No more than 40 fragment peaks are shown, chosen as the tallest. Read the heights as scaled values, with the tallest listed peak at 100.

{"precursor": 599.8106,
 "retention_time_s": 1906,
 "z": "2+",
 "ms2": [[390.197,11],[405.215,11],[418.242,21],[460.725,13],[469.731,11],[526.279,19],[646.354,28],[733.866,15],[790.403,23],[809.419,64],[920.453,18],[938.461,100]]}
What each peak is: 418.242: y_3, 646.354: y_5, 809.419: y_6, 405.215: y_6^2+, 938.461: y_7, 469.731: y_7^2+, 526.279: y_8^2+, 390.197: b_3, 920.453: y_7-H2O, 460.725: y_7-H2O^2+
Peptide: FLEYLDKDR (strong, 90%)
Modifications: none; Intensity explained: 89%; Bond coverage: 5 of 8; Order not shown by the fragments: L5-D6, K7-R9

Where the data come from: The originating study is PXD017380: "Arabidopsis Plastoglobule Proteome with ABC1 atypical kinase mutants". Sample species: Arabidopsis thaliana. Sample details: strain: Col-0; time: 2.5 weeks growth; medium: soil, 16 hour photoperiod. The protease used was trypsin. Data acquired on Q Exactive.